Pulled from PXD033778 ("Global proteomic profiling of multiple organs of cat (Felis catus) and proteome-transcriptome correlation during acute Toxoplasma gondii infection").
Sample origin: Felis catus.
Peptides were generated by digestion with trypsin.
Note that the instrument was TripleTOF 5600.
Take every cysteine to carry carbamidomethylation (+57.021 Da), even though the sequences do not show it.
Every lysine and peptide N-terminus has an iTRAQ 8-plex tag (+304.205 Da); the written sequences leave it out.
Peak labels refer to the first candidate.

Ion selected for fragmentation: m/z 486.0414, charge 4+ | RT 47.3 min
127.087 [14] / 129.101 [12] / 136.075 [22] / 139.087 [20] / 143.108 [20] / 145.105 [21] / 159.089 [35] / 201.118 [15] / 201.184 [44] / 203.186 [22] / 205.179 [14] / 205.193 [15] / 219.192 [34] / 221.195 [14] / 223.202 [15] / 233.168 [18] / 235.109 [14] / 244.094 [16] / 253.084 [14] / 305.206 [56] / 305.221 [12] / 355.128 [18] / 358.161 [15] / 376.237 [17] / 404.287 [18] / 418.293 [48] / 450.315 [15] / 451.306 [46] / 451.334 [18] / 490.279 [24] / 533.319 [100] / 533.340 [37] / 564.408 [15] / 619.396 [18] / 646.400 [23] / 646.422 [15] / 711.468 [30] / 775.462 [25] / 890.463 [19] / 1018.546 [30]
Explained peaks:
internal-DIE 358.16
b1+ 418.29
b2+ 533.32
y2+ 564.41
b3+ 646.40
y3+ 711.47
b4+ 775.46
b5+ 890.46
b6+ 1018.55
Call: LDIEDQLVFLK [secure]
Chemical formula: C76[13C]14H149N19[15N]2O25
Mass error: -4.1 ppm
Bond coverage: 8 of 10
Organism: Felis catus
Measured neutral mass: 1940.136 Da
Residues whose order the peaks leave open: L7-V8, L10-K11